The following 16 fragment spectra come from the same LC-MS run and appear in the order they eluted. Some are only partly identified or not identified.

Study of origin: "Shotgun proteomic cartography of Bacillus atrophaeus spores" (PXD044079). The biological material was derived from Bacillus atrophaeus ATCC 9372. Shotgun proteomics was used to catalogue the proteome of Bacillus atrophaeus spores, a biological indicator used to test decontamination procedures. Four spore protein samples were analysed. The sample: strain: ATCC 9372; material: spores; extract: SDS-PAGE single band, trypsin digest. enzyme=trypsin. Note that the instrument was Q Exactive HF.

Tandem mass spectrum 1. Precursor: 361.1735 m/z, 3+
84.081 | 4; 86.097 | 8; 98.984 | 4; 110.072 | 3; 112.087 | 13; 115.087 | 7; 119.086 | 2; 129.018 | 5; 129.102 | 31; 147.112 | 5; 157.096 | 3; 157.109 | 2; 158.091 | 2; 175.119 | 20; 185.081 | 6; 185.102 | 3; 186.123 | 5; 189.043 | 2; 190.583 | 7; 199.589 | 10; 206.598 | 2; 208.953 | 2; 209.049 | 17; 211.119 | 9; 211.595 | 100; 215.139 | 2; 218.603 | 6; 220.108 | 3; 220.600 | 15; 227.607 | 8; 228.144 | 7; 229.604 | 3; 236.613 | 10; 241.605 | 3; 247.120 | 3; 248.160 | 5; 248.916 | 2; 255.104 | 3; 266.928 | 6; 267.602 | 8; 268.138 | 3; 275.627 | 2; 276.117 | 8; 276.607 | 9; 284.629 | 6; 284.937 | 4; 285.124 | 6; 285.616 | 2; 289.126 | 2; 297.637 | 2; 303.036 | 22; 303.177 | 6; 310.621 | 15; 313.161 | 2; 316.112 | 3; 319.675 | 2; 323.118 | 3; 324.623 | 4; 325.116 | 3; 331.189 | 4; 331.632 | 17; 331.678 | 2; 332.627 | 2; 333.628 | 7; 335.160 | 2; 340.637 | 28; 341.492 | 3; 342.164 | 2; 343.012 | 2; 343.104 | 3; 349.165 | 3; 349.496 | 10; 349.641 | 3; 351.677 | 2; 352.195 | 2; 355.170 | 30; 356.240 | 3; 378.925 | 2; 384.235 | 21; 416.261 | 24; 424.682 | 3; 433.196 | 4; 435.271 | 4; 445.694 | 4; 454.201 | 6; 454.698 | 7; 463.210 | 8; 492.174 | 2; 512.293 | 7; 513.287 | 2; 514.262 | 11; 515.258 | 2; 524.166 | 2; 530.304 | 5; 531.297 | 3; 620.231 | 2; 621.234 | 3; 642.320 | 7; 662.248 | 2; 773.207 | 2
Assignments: y1 +R 175.119 | y2 +Q 303.177 | y3 +I 416.261 | y4 +D 531.297 | y5 2+ +E(ca) 349.641 | y7 2+ +AR 463.210 | y8 3+ +V 342.164 | b2 +GV 157.096 | b4 +AR 384.235 | b5 2+ +E(ca) 276.117 | b6 2+ +D 333.628 | b8 2+ +IQ 454.201 | y1-H2O 157.109 | y1-NH3 158.091 | y4-NH3 514.262 | y5-H2O 2+ 340.637 | y7-NH3 2+ 454.698 | b5-NH3 2+ 267.602 | b6-H2O 2+ 324.623 | b6-NH3 2+ 325.116 | b8-NH3 2+ 445.694 | a2 129.102 | a4 356.240 | prec-H2O 3+ 355.170 | int(E(ca)DIQ) 524.166 | immonium L/I 86.097 | immonium R-NH3 112.087
Likeliest peptide: GVAREDIQR with a calcium ion in place of two protons (+37.947 Da); the site is not settled 90%

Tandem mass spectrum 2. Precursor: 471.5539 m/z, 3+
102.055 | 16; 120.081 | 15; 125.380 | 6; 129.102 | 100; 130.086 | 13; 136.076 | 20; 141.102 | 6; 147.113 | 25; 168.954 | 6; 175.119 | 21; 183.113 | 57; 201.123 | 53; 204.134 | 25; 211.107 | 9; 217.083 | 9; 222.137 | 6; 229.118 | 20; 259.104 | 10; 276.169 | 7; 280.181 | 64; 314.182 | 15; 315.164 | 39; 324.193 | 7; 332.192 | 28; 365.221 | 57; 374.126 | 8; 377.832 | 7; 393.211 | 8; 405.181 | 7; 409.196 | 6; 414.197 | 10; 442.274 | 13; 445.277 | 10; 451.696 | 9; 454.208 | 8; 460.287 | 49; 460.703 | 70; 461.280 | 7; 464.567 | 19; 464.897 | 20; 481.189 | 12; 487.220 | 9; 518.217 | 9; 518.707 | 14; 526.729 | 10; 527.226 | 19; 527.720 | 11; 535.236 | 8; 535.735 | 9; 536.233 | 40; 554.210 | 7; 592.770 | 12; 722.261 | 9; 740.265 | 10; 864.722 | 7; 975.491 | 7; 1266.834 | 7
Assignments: y1 +K 147.113 | y2 +G 204.134 | y3 +Q 332.192 | y4 +K 460.287 | y5 2+ +V 280.181 | y7 2+ +E(al)D 414.197 | y9 2+ +DE 536.233 | y10 2+ +I 592.770 | b2 +EV 229.118 | y1-H2O 129.102 | y1-NH3 130.086 | y3-H2O 314.182 | y3-NH3 315.164 | y4-H2O 442.274 | y9-H2O 2+ 527.226 | y9-NH3 2+ 527.720 | b2-H2O 211.107 | b3-H2O 324.193 | a1 102.055 | a2 201.123
Likeliest peptide: EVIDEEDVKQGK and an aluminium ion in place of three protons (+23.958 Da), position not fixed by the fragments 90%

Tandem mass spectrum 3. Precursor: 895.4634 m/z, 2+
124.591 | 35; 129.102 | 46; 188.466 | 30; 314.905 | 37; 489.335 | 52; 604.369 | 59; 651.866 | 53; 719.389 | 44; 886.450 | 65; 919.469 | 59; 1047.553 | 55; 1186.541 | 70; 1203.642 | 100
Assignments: y4 489.335 | y5 +D 604.369 | y6 +N(deam) 719.389 | y8 +AE 919.469 | y9 +K 1047.553 | y11 +GV 1203.642 | y12 2+ +V 651.866 | b12 1186.541 | y1-H2O 129.102 | prec-H2O 2+ 886.450
Likeliest peptide: GSLDDVGVKAEN(deam)DKTLK 90%

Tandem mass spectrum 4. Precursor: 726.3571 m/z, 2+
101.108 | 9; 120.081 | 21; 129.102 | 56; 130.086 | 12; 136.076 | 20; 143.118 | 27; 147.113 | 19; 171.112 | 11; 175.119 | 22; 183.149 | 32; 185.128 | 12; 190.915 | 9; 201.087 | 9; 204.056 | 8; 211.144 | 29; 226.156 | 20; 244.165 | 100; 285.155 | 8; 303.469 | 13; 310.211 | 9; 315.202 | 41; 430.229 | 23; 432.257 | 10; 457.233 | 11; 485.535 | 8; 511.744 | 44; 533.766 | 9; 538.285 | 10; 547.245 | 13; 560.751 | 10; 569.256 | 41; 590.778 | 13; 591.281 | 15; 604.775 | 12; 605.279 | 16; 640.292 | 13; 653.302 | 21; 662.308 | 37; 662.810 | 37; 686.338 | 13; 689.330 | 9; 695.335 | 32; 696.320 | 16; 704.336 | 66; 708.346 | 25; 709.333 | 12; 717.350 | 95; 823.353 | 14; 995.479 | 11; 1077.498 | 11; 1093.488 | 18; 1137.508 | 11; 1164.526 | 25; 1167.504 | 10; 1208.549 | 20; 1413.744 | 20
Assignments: y1 +K 147.113 | y2 +P 244.165 | y3 +A 315.202 | y4 +D 430.229 | y9 995.479 | b2 +AV 171.112 | b3 +N 285.155 | b11 1137.508 | b12 +A 1208.549 | y1-H2O 129.102 | y1-NH3 130.086 | y2-H2O 226.156 | a2 143.118 | prec-H2O 2+ 717.350 | immonium K 101.108
Likeliest peptide: AVNATVISLDDAPK with a calcium ion in place of two protons (+37.947 Da) (unlocalised) 90%

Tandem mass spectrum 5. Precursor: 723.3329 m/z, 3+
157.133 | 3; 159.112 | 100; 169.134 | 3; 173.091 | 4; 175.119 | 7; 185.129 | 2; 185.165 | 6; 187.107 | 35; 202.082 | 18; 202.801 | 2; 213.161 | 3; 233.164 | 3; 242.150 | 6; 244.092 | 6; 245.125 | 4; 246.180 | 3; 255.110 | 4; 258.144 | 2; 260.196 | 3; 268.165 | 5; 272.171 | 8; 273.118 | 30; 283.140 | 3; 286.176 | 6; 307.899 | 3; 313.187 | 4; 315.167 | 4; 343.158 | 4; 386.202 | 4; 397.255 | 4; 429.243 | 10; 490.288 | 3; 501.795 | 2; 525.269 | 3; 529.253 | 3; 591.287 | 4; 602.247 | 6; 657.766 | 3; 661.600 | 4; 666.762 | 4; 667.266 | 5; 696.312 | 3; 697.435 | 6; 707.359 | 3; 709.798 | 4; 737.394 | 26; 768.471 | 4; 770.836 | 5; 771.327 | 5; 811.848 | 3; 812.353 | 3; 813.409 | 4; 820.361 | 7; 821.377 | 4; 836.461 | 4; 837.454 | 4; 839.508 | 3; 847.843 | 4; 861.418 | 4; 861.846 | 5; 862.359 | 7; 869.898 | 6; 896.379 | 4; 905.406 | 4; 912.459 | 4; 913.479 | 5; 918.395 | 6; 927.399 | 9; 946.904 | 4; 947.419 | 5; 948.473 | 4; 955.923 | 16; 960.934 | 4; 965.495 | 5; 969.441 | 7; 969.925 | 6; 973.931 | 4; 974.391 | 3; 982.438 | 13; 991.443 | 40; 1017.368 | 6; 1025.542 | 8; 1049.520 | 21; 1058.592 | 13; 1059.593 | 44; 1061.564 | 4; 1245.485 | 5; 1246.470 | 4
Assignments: y2 +IK 260.196 | y3 +H 397.255 | y6 +PEN 737.394 | y7 +V 836.461 | y8 +E 965.495 | y13 2+ 770.836 | y14 2+ +V 820.361 | y15 2+ +V 869.898 | y16 2+ +D 927.399 | y17 2+ +G 955.923 | y18 2+ +A 991.443 | b2 +SV 187.107 | b3 +A 258.144 | b4 +G 315.167 | b6 +DV 529.253 | y8-NH3 948.473 | y14-NH3 2+ 811.848 | y16-H2O 2+ 918.395 | y17-NH3 2+ 947.419 | y18-H2O 2+ 982.438 | a2 159.112 | int(EN) 244.092 | int(VVS-H2O) 268.165 | int(VVS) 286.176 | int(VAGD) 343.158 | int(PENHI) 591.287 | y14-NH3 2+ M+1 812.353
Likeliest peptide: SVAGDVVSSTFDEVPENHIK with a calcium ion in place of two protons (+37.947 Da); the site is not settled 90%

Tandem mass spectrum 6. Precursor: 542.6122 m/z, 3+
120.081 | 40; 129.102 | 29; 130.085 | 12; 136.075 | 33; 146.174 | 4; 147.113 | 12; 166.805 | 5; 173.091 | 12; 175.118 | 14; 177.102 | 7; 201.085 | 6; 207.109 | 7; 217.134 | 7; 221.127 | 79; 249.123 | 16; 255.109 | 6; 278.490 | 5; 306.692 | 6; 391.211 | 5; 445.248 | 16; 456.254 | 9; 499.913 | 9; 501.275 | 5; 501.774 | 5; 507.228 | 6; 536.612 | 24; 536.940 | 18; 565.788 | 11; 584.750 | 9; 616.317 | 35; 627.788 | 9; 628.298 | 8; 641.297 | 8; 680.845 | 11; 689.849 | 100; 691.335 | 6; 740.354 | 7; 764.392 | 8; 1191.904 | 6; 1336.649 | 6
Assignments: y1 +K 147.113 | y7 2+ 391.211 | b4 456.254 | b10 2+ 584.750 | b11 2+ +I 641.297 | b13 2+ +VV 740.354 | y1-H2O 129.102 | y1-NH3 130.085 | y7-NH3 764.392 | y12-NH3 2+ 691.335 | prec-H2O 3+ 536.612 | prec-NH3 3+ 536.940 | immonium Y 136.075
Likeliest peptide: RADLPYEIDGIVVK and a calcium ion in place of two protons (+37.947 Da), position not fixed by the fragments 40%

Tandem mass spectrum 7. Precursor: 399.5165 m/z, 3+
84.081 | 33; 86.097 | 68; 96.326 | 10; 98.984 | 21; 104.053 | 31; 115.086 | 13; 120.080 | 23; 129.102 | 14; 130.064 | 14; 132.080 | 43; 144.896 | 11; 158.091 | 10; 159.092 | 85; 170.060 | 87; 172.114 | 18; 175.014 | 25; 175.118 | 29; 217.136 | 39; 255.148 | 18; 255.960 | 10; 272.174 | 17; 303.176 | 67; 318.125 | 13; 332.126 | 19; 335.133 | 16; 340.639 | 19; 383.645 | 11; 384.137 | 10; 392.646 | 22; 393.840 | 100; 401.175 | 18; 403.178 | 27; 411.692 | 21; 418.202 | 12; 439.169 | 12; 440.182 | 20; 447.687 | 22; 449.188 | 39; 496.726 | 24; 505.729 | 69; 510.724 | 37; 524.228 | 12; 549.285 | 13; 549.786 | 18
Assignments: y1 +R 175.118 | y3 +GA 303.176 | y4 +D 418.202 | y7 2+ +D(ca)NV 392.646 | y8 2+ +L 449.188 | y9 2+ +I 505.729 | y1-NH3 158.091 | y4-NH3 401.175 | y7-H2O 2+ 383.645 | y8-H2O 2+ 440.182 | y9-H2O 2+ 496.726 | a2 272.174 | prec-NH3 3+ 393.840 | immonium L/I 86.097 | immonium W 159.092
Likeliest peptide: WILDNVDGAR with a calcium ion in place of two protons (+37.947 Da) (unlocalised) 90%

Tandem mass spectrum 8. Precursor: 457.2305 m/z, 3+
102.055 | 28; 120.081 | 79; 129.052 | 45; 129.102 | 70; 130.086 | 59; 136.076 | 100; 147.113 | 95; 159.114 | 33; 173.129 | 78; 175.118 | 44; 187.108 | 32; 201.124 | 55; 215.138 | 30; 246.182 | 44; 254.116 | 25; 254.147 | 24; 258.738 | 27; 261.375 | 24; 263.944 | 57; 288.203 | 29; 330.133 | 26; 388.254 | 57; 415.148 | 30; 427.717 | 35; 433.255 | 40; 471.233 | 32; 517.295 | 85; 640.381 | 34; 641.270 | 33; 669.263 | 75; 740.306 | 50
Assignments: y1 +K 147.113 | y2 +V 246.182 | y3 2+ +A 159.114 | y4 +A 388.254 | y5 +E 517.295 | y8 2+ +E(al)AI 427.717 | b2 +VS 187.108 | b6 669.263 | b7 +A 740.306 | y1-H2O 129.102 | y1-NH3 130.086 | a6 641.270 | immonium E 102.055
Likeliest peptide: VSITDEAIEAAVK + an aluminium ion in place of three protons (+23.958 Da) (site open) 90%

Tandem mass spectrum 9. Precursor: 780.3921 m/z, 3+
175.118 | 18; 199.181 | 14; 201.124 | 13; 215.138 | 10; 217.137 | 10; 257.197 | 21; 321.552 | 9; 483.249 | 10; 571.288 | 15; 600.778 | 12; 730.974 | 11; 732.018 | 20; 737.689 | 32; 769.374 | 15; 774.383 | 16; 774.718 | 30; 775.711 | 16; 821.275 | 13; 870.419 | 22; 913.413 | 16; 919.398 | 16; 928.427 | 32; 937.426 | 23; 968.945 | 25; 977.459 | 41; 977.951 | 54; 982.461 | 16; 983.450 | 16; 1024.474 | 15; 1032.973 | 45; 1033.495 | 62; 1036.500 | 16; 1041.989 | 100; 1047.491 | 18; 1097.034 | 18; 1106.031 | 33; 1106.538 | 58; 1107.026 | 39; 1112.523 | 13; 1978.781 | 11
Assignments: -
Likeliest peptide: none found

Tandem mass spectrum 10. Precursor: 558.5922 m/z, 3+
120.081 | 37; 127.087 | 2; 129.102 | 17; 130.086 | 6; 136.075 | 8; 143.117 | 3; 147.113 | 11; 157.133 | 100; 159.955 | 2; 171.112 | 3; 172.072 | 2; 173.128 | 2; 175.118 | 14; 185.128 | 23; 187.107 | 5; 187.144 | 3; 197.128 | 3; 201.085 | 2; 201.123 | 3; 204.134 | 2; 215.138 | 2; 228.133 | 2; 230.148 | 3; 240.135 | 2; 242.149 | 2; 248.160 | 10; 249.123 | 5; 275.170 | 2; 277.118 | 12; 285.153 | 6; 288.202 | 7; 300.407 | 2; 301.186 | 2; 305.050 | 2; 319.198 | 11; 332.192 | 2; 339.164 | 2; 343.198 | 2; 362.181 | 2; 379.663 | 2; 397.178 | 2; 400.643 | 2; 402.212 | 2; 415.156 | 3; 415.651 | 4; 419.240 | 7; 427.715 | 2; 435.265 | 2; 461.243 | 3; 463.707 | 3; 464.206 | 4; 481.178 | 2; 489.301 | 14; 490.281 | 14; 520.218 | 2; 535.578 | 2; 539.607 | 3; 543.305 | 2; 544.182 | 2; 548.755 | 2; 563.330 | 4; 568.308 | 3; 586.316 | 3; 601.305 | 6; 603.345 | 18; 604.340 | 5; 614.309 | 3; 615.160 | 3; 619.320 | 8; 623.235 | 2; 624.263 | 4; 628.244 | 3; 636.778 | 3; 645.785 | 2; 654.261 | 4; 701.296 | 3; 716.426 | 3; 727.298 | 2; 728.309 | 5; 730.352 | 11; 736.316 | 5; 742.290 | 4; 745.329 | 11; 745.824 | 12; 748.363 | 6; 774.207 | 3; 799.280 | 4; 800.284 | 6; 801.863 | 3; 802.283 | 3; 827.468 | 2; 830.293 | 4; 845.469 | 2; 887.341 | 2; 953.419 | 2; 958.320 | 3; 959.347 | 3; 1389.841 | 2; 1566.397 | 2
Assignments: y1 +K 147.113 | y2 +T 248.160 | y3 +A 319.198 | y5 +GL 489.301 | y6 +N 603.345 | y7 +I 716.426 | y8 +E 845.469 | y13 2+ 745.329 | y14 2+ +I 801.863 | b2 +AI 185.128 | b3 +F 332.192 | b4 +E 461.243 | b8 958.320 | y1-H2O 129.102 | y1-NH3 130.086 | y2-H2O 230.148 | y3-H2O 301.186 | y6-NH3 586.316 | y8-H2O 827.468 | y13-H2O 2+ 736.316 | a2 157.133 | int(GL-CO) 143.117 | int(GL) 171.112 | int(NG) 172.072 | int(IS-CO) 173.128 | int(IS) 201.123 | int(IN) 228.133 | int(GLA) 242.149 | int(FE-CO) 249.123 | int(FE) 277.118 | int(ING) 285.153 | int(GLAT) 343.198 | immonium F 120.081 | y13 2+ M+1 745.824
Likeliest peptide: AIFEISDEINGLATK, carrying an iron(III) ion in place of three protons (+52.911 Da) at an undetermined site 90%

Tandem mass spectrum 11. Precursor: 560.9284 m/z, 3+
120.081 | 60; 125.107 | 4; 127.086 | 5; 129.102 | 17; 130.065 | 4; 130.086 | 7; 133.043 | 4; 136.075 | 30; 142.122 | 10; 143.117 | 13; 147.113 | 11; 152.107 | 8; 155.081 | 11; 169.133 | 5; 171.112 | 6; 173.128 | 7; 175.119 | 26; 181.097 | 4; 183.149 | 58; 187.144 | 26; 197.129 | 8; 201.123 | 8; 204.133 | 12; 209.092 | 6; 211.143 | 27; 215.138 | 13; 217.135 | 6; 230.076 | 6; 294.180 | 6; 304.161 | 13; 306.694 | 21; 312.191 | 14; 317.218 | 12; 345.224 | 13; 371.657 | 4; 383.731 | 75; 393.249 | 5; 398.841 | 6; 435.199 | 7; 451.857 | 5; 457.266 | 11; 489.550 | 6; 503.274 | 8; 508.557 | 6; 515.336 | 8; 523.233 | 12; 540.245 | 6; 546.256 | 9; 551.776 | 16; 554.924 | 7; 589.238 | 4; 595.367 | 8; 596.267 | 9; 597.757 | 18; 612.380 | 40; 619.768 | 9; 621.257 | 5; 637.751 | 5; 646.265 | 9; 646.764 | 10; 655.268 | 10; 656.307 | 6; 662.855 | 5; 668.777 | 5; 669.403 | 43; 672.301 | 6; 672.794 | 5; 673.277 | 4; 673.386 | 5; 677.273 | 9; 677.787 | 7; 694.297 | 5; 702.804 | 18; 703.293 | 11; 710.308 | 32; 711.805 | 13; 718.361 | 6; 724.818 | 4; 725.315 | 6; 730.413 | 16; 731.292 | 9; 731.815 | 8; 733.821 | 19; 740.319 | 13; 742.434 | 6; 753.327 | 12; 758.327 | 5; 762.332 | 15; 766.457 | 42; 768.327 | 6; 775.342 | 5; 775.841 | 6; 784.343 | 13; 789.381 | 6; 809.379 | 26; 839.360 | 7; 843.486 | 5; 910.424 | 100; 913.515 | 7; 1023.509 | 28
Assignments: y1 +R 175.119 | y5 656.307 | y11 2+ 677.273 | y11 3+ 451.857 | y12 2+ +L 733.821 | y12 3+ 489.550 | y13 2+ +T 784.343 | y13 3+ 523.233 | b2 +LT 215.138 | y3-NH3 435.199 | y12-H2O 2+ 724.818 | y12-NH3 2+ 725.315 | y13-H2O 2+ 775.342 | y13-NH3 2+ 775.841 | b2-H2O 197.129 | a2 187.144 | prec-H2O 3+ 554.924 | immonium F 120.081 | immonium C(cam) 133.043 | immonium Y 136.075
Likeliest peptide: LTLDTIGLC(cam)GFNYR + a calcium ion in place of two protons (+37.947 Da) (site open) 30%

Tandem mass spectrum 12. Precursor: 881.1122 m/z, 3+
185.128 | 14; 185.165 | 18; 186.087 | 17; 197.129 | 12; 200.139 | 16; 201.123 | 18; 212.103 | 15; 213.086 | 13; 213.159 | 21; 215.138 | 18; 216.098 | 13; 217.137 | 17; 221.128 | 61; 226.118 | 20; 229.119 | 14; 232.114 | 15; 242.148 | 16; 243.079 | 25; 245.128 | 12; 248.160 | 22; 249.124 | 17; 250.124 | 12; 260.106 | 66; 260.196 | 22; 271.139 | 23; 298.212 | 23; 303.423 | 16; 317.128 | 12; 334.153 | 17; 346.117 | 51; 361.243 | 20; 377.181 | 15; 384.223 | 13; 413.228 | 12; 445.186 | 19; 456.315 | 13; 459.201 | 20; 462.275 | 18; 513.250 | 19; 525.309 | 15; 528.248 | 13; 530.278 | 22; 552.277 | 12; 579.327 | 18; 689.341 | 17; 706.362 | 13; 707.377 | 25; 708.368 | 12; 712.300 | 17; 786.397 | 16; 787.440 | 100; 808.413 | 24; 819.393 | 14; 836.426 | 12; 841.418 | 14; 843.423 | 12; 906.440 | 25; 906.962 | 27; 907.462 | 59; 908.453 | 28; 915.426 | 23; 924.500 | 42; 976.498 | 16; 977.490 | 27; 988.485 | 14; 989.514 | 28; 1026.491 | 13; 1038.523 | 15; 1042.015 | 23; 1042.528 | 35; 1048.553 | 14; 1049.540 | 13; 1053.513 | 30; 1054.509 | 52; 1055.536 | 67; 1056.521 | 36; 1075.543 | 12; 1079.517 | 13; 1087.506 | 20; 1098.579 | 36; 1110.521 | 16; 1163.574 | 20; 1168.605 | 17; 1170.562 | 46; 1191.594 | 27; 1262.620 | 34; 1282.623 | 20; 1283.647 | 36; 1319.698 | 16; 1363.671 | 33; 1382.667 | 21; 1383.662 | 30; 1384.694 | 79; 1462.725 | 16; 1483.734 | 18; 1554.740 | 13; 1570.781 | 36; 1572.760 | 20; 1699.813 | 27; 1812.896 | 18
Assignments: y2 +IK 260.196 | y4 +AM 462.275 | y7 +PEV 787.440 | y8 +H 924.500 | y9 +M 1055.536 | y10 +D 1170.562 | y11 +L 1283.647 | y12 +T 1384.694 | y14 +SV 1570.781 | y15 +E 1699.813 | y16 +L 1812.896 | y16 2+ 906.962 | y19 2+ +GNV 1042.015 | y20 2+ +L 1098.579 | b2 +VC(cam) 260.106 | b3 +G 317.128 | b4 +Q 445.186 | y8-NH3 907.462 | y9-NH3 1038.523 | y15-H2O 2+ 841.418 | y23-NH3 2+ 1262.620 | b7-NH3 712.300 | b10-NH3 1053.513 | a2 232.114 | int(GNV) 271.139 | int(C(cam)GQ) 346.117 | int(LGNV) 384.223 | int(C(cam)GQL) 459.201 | int(PEVAM) 528.248 | b10-NH3 M+1 1054.509
Likeliest peptide: VC(cam)GQLGNVLESVTLDMHPEVAMIK isolated at M+1 99%

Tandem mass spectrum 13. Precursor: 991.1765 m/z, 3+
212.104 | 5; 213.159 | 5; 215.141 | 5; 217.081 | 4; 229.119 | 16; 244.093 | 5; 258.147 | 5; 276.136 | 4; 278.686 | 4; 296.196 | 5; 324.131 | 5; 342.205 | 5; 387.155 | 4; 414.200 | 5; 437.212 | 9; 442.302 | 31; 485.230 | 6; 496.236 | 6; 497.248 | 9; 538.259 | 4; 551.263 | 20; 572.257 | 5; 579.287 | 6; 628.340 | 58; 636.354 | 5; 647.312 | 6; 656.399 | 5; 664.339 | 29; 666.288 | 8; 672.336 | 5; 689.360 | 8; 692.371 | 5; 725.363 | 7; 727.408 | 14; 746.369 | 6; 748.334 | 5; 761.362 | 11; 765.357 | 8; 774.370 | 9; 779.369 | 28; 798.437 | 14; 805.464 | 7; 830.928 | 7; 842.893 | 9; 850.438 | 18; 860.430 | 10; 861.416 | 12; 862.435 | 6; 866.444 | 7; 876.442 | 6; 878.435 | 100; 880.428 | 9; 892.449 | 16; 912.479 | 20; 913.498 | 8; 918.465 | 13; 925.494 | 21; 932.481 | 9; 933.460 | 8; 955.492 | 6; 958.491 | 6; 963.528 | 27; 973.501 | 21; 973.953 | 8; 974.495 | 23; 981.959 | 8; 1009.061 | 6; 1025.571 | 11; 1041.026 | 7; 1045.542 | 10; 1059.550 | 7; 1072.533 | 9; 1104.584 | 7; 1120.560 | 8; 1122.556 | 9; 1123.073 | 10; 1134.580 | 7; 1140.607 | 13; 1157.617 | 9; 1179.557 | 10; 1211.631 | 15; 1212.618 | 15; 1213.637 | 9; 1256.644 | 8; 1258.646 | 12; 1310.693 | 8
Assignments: y5 628.340 | y6 +V 727.408 | y7 +A 798.437 | y8 +N 912.479 | y9 +L 1025.571 | y10 +D 1140.607 | y11 +A 1211.631 | y12 +V 1310.693 | b6 572.257 | b9 +AFA 861.416 | b15 2+ 774.370 | b16 2+ +L 830.928 | b22 2+ 1122.556 | y17-H2O 2+ 925.494 | b15-H2O 2+ 765.357 | int(ADLN) 414.200
Likeliest peptide: AVEGNTAFANKSVEELVADLNAVPENIR isolated at M+1 90%

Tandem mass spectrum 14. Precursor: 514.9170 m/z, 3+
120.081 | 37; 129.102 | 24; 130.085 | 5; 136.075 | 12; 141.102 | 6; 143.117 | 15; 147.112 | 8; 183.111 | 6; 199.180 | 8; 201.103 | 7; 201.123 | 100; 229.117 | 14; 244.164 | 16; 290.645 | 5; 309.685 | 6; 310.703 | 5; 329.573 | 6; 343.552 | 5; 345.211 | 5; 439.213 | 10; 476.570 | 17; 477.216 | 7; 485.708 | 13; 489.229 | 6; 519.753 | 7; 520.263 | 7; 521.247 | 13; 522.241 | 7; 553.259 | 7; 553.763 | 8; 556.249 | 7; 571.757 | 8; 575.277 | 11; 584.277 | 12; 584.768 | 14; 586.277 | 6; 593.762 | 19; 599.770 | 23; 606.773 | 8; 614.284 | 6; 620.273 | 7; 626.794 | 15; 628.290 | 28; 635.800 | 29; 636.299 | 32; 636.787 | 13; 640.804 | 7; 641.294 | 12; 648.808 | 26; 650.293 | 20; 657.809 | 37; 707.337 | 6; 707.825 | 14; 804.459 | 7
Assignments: y1 +K 147.112 | y2 +P 244.164 | y3 +T 345.211 | y9 2+ 519.753 | y10 2+ +E 584.277 | y11 2+ +F 657.809 | y12 3+ +L 476.570 | b2 +DL 229.117 | y1-H2O 129.102 | y1-NH3 130.085 | y10-H2O 2+ 575.277 | y11-H2O 2+ 648.808 | a2 201.123 | immonium F 120.081
Likeliest peptide: DLFETVLNVETPK with a calcium ion in place of two protons (+37.947 Da); the site is not settled 90%

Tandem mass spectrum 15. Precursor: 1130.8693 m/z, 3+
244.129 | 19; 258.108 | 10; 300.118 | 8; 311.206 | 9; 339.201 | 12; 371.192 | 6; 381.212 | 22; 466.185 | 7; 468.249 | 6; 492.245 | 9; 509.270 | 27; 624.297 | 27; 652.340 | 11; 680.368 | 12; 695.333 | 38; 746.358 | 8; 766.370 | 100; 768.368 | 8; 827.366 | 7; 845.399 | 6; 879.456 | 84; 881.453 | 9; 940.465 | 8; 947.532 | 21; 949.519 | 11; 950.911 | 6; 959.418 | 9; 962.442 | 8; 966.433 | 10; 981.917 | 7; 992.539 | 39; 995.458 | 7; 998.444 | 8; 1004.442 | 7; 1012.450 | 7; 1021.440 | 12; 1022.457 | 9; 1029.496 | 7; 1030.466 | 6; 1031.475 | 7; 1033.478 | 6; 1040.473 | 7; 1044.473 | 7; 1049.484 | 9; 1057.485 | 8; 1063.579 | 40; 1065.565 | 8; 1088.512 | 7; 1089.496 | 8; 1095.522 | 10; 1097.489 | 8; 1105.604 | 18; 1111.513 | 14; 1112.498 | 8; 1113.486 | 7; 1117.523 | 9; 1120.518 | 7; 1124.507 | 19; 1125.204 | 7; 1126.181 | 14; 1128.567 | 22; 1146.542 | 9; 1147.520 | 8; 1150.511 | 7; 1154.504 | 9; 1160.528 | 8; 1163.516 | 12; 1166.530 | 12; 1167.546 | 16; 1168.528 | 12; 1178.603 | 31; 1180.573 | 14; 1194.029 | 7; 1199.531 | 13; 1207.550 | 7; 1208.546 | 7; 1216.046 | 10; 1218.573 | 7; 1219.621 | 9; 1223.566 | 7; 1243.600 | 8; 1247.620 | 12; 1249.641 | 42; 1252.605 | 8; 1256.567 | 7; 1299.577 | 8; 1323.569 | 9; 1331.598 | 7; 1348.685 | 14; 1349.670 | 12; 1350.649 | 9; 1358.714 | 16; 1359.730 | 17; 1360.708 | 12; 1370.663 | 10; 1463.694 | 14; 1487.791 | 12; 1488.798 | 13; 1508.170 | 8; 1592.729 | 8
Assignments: y10 1022.457 | y18 2+ 1029.496 | b15 1487.791 | b23 2+ 1219.621 | y10-H2O 1004.442 | b5-H2O 468.249 | b27-H2O 2+ 1360.708 | b15 M+1 1488.798
Likeliest peptide: VTLDGSSLTTADVARVLFDFEEAAASAESMER isolated at M+2 60%; or PVM(ox)EIQFFGFVYEVMDSVSGQMARMRYR isolated at M+1 15%
The fragments do not clearly separate these candidates.

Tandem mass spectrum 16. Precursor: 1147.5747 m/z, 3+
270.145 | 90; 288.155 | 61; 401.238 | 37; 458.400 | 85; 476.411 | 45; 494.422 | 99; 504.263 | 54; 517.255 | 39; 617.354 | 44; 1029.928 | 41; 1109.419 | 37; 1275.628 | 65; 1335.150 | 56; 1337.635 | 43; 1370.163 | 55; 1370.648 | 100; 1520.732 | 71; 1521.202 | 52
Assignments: y4 504.263 | y5 +I 617.354 | y11 1275.628 | y23 2+ 1370.163 | b3 +SSL 288.155 | b4 +I 401.238 | b3-H2O 270.145
Likeliest peptide: SSLIEAVAELDEELMEKYLEGEEITIDELK isolated at M+2 60%